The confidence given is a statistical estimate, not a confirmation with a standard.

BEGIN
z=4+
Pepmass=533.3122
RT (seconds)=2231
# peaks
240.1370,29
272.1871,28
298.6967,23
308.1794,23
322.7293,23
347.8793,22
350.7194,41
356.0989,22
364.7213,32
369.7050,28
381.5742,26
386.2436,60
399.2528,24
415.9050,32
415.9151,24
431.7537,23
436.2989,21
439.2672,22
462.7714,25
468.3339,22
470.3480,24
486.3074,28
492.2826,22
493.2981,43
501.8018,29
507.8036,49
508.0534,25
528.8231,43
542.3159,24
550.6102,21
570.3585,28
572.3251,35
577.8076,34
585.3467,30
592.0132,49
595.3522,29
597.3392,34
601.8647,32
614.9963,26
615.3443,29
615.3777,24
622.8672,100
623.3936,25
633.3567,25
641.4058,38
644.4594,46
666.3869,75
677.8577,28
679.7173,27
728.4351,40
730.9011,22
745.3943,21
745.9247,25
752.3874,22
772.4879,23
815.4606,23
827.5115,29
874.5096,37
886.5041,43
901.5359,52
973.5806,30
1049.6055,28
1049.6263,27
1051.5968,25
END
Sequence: SAKAKELASPVFEEVKKLVG
ID confidence: fairly confident
PTMs: none; Chemical formula: C97H164N24O29; Calculated mass: 2129.2096 Da; Precursor error: +4.7 ppm; Backbone bonds with an ion: 9 of 19; Protein match: Tryptophan--tRNA ligase, mitochondrial (Wars2, Q9CYK1); Position in protein: 339-358; Organism: Mus musculus; Measured neutral mass: 2129.220 Da; Order not fixed by the main ion series: S1-K5, V11-F12, E14-K16, K17-G20
Peak annotations: 308.1794: b6++, 364.7213: b7++, 486.3074: b5+, 492.2826: b10++, 572.3251: b16+++, 597.3392: b6-H2O+, 615.3443: b6+, 622.8672: y11++, 666.3869: y12++, 728.4351: b7+, 772.4879: y7+, 886.5041: b9+, 901.5359: y8+

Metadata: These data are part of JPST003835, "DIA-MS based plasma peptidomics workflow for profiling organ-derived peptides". The sample was obtained from Mus musculus. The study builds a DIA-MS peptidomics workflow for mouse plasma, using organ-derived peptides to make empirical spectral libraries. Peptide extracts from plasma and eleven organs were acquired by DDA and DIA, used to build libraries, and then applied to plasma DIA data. Recorded for this sample: material: liver; extract: endogenous peptide extract. Was there a digestion step? No, the peptides were measured without protease treatment. Spectra from timsTOF HT.